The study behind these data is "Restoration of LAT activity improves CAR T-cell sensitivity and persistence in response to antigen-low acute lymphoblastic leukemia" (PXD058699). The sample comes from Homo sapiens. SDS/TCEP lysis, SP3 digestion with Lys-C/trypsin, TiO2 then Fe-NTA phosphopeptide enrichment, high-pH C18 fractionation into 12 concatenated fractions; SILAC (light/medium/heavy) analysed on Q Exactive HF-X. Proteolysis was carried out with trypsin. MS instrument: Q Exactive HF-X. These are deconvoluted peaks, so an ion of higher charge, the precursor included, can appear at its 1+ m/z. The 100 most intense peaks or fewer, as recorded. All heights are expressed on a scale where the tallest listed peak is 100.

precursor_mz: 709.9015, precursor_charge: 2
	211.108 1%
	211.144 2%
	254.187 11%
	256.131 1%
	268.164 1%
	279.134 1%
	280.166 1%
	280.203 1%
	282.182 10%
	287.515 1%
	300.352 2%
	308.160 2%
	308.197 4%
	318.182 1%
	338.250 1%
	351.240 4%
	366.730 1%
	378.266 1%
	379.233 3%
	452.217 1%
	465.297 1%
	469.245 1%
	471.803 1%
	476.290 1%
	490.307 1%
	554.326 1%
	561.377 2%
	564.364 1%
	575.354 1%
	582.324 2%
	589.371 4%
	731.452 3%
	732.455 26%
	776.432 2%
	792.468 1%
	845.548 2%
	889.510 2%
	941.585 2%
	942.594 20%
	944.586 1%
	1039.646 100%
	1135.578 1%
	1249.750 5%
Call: VS[+79.9663]LPPIPAVSNIK[+4.0251] (90%)
Modified residues: phosphorylation on S2 and a SILAC label on K13; Formula: C62H104[2H]4N15O20P; Theoretical neutral mass: 1417.7884 Da; Matched intensity: 80%; Backbone bonds with an ion: 7 of 12; Protein: Ubiquitin-associated protein 1 (UBAP1, Q9NZ09); Organism: Homo sapiens; Measured neutral mass: 1417.788 Da
Fragment ions: y3 378.266, y4 465.297, y5 564.364, y7 732.455, y7²⁺ 366.730, y8 845.548, y9 942.594, y9²⁺ 471.803, y10 1039.646, b3-H3PO4 282.182, b4-H3PO4 379.233, b5-H3PO4 476.290, b6-H3PO4 589.371, internal-LP 211.144, internal-PAV 268.164, internal-LPP 308.197, internal-PAVSN 469.245, internal-PPIPAV 575.354, internal-PAVSNI 582.324